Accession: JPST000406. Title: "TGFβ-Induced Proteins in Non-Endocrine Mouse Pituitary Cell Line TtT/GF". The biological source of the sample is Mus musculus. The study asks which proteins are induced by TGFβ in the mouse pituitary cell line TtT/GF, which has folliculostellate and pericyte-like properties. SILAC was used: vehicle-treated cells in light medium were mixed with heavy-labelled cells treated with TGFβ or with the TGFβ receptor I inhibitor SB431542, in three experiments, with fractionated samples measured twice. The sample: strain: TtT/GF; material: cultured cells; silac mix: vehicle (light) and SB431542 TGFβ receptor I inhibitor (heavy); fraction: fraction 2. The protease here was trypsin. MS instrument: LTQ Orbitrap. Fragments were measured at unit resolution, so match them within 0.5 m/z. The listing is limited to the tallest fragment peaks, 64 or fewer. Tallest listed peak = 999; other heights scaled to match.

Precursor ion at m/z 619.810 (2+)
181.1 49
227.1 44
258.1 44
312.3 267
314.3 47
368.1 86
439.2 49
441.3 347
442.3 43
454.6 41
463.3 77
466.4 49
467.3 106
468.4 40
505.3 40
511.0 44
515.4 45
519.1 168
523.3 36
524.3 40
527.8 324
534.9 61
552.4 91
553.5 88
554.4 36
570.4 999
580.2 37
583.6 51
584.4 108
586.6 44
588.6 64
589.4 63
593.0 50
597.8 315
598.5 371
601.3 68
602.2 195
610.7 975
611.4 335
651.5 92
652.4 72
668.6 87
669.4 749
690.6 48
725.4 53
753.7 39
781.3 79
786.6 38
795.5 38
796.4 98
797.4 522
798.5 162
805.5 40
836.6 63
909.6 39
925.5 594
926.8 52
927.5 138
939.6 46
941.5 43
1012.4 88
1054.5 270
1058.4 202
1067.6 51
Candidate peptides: {"ALEQQVEEMR[Label:13C(6)]": 0.99}
Modified residues: a heavy SILAC label on R10 | Share of listed intensity explained: 62% | Bonds covered: 8 of 9 | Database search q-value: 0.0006 | Observed mass: 1237.605 Da | Residues the ladder does not order: V6-E7
Fragment assignments:
  570.4 y4 or b5
  610.7 p-H2O²⁺
  669.4 y5
  925.5 y7
  797.4 y6
  441.3 y3
  527.8 y8²⁺
  1054.5 y8
  312.3 y2
  1058.4 b9
  927.5 b8
  584.4 y9²⁺
  651.5 b6-H2O
  552.4 b5-H2O or y4-H2O
  463.3 y7²⁺
  181.1 y1
  314.3 b3
  442.3 b4
  909.6 b8-H2O